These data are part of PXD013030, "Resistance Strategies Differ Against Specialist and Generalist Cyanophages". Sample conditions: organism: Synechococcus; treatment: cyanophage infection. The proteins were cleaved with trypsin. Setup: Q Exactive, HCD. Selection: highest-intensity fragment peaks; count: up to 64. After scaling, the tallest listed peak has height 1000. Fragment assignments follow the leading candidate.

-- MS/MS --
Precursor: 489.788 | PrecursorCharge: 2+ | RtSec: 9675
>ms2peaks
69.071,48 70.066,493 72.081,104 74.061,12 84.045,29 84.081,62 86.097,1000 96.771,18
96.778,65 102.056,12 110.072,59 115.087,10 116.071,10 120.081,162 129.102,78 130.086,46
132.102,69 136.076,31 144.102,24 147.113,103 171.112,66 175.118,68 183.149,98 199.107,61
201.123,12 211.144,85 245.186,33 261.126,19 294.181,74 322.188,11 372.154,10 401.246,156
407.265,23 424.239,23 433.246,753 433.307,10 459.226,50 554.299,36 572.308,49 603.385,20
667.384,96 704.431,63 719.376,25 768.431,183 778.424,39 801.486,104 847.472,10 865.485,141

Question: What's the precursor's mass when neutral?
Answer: In daltons, 977.561, from (m/z − 1.00728) × 2.

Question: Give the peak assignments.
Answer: 147.113 [y1 +K], 294.181 [y2 +F], 407.265 [y3 +I], 554.299 [y4 +M(+15.99)], 667.384 [y5 +L], 768.431 [y6 +T], 865.485 [y7 +P], 433.246 [y7^2+], 211.144 [b2 +IP], 572.308 [b5 +TLM(+15.99)], 129.102 [y1-18], 130.086 [y1-17], 603.385 [y5-64], 704.431 [y6-64], 801.486 [y7-64], 847.472 [y7-18], 401.246 [y7-64^2+], 424.239 [y7-18^2+], 183.149 [a2], 171.112 [int(PT-28)], 199.107 [int(PT)], 261.126 [int(LM(+15.99))], 459.226 [int(PTLM(+15.99))], 719.376 [int(PTLM(+15.99)IF)], 70.066 [immonium P], 74.061 [immonium T], 84.081 [immonium K-17], 86.097 [immonium L/I], 120.081 [immonium F]

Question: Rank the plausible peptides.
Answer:
1. IPTLM(+15.99)IFK - 99%

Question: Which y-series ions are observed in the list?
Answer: y1, y2, y3, y4, y5, y6 and y7.

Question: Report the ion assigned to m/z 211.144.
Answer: The peak at m/z 211.144 is b2: the first 2 residues (IP), charge 1+.

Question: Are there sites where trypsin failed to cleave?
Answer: No missed sites.

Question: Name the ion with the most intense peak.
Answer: m/z 86.097: immonium L/I, the immonium ion of leucine or isoleucine.